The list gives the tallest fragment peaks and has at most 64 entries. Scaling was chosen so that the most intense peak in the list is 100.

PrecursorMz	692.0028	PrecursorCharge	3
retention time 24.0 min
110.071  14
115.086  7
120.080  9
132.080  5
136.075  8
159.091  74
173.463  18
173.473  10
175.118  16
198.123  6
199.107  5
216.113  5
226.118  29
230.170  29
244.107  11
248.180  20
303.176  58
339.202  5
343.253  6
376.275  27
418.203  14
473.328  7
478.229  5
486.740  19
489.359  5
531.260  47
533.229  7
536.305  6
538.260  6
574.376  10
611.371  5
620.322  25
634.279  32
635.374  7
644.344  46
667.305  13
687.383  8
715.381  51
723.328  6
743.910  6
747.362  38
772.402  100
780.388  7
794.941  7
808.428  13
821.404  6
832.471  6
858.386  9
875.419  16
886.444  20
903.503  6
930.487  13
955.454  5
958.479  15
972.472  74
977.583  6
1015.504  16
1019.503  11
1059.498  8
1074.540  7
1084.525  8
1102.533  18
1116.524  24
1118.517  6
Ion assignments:
| m/z | ion |
|---|---|
| 175.118 | y1 +R |
| 303.176 | y2 +Q |
| 418.203 | y3 +D |
| 533.229 | y4 +D |
| 634.279 | y5 +T |
| 747.362 | y6 +L |
| 875.419 | y7 +Q |
| 972.472 | y8 +P |
| 486.740 | y8^2+ |
| 1059.498 | y9 +S |
| 1116.524 | y10 +G |
| 531.260 | b3 +(tmt)-DAD |
| 644.344 | b4 +L |
| 715.381 | b5 +A |
| 772.402 | b6 +G |
| 958.479 | b7 +W |
| 1015.504 | b8 +G |
| 1102.533 | b9 +S |
| 858.386 | y7-NH3 |
| 955.454 | y8-NH3 |
| 478.229 | y8-NH3^2+ |
| 1084.525 | b9-H2O |
| 687.383 | a5 |
| 930.487 | a7 |
| 1074.540 | a9 |
| 198.123 | int PQ-CO |
| 216.113 | int GW-CO |
| 226.118 | int PQ |
| 244.107 | int GW |
| 339.202 | int PQL |
| 159.091 | immonium W |
| 230.170 | cleaved tag |
Potential peptides: {"(tmt)-DADLAGWGSPQLTDDQR": 0.99}
Modified residues: a TMT 6/10/11-plex tag on the N-terminus; Molecular formula: C85[13C]4H137N24[15N]O32; Monoisotopic mass: 2072.9966 Da; Precursor error: -4.8 ppm; Backbone bonds with an ion: 14 of 16; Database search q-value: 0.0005; Protein: Sec39 domain-containing protein (CTHT_0065010, G0SG47); Species: Chaetomium thermophilum

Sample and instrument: The sample was obtained from Thermochaetoides thermophila. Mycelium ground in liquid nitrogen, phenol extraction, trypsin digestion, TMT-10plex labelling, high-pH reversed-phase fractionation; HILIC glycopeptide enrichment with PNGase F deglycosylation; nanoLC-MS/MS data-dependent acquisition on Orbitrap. Recorded for this sample: strain: CGMCC 3.17990; material: mycelium; medium: CCM medium; time: 3 days growth; temperature: 30, 50 and 55 °C mixed in one TMT set; fraction: 5. The peptides result from digestion with trypsin. Spectra were recorded on Q Exactive Plus using HCD fragmentation.